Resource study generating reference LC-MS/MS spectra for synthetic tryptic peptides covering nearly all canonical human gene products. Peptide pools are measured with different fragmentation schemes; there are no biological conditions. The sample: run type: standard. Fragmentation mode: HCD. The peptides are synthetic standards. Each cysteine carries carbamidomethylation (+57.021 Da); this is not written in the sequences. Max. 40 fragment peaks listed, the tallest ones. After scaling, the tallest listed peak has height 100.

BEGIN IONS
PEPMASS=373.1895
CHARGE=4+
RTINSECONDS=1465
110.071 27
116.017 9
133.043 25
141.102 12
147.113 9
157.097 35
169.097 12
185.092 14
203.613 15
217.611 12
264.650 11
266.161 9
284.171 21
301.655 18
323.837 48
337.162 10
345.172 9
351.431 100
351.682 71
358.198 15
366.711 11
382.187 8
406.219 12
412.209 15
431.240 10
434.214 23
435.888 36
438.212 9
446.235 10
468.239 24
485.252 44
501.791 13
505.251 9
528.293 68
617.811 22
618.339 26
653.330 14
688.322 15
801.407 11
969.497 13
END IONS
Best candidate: SPAGAHPALCPFHK
Confidence: 99%
PTMs: only the fixed ones
Chemical formula: C67H100N20O17S
Calculated mass: 1488.7296 Da
Share of listed intensity explained: 82%
Cleavages seen: 10 of 13
Neutral mass: 1488.729 Da
Residues whose order the peaks leave open: G4-H6, P7-A8
Explained peaks: y1 +K = 147.113; y2 +H = 284.171; y3 +F = 431.240; y4 +P = 528.293; y4²⁺ = 264.650; y5 +C = 688.322; y6 +L = 801.407; y8 +PA = 969.497; y8²⁺ = 485.252; y8³⁺ = 323.837; y11²⁺ +GAH = 617.811; y11³⁺ = 412.209; y12²⁺ +A = 653.330; y12³⁺ = 435.888; y13³⁺ +P = 468.239; y13⁴⁺ = 351.431; b2 +SP = 185.092; b8²⁺ = 345.172; y2-H2O = 266.161; a2 = 157.097; int. PA-CO = 141.102; int. PA = 169.097; int. AGAH = 337.162; int. PFH = 382.187; int. PAGAH = 434.214; immonium H = 110.071; immonium C(cam) = 133.043; y13⁴⁺ M+1 = 351.682